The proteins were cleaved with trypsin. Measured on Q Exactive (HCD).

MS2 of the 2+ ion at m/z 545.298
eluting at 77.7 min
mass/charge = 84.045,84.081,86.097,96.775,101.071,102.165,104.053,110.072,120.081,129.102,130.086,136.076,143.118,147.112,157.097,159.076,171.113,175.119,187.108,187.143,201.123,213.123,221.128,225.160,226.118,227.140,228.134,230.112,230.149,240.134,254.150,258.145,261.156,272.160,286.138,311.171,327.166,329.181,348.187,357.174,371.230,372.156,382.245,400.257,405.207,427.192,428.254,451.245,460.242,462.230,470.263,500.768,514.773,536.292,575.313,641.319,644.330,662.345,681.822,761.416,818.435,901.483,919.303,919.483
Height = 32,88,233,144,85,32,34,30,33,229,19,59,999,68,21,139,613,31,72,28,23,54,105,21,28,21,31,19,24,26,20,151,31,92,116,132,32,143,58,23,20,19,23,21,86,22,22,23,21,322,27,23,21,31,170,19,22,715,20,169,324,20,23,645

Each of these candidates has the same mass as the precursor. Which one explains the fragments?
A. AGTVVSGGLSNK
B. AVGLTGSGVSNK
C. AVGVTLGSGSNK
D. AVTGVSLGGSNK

Answer: D

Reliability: 0.99
Ion assignments:
m/z 143.118: a_2
m/z 662.345: y_7
m/z 919.483: y_10
m/z 171.113: b_2
m/z 818.435: y_9
m/z 462.230: y_5
m/z 86.097: L/I immonium
m/z 129.102: y_1-H2O
m/z 575.313: y_6
m/z 761.416: y_8
m/z 258.145: int(VTG)
m/z 329.181: b_4
m/z 159.076: int(TG)
m/z 311.171: b_4-H2O
m/z 272.160: b_3
m/z 84.081: K-NH3 immonium
m/z 405.207: y_4
m/z 187.108: int(VS)
m/z 147.112: y_1
m/z 348.187: y_3
m/z 228.134: int(LGG)
m/z 261.156: y_2
m/z 536.292: p-H2O++
m/z 240.134: int(VTG-H2O)
m/z 201.123: int(VT)
m/z 500.768: y_11-H2O++
m/z 451.245: y_10-H2O++
m/z 428.254: b_5
m/z 644.330: y_7-H2O
m/z 157.097: int(GV)
m/z 460.242: y_10++
m/z 400.257: a_5
m/z 254.150: b_3-H2O
m/z 130.086: y_1-NH3